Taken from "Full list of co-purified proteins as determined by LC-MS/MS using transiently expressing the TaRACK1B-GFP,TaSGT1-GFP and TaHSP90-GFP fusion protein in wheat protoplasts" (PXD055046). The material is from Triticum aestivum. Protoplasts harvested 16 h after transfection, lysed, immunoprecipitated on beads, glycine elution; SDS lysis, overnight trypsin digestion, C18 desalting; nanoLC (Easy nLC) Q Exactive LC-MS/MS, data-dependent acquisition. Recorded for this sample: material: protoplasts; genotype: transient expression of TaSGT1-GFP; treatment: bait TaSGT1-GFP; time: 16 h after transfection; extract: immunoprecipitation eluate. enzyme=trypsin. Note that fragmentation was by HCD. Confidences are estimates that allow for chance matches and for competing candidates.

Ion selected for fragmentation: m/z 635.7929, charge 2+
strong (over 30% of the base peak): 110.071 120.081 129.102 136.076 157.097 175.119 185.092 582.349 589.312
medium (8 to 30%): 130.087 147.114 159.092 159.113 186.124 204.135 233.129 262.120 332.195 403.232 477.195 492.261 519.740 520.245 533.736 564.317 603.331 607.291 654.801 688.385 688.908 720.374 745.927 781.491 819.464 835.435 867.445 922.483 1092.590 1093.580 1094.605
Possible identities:
1) DSSNFIDMSVR 0.99
Precursor mass error: +4.2 ppm; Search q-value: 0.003; Neutral mass: 1269.571 Da
Peak annotations: imm(F) at 120.081, y1 at 175.119, y5 at 607.291, y6 at 720.374, y4 at 492.261, y7 at 867.445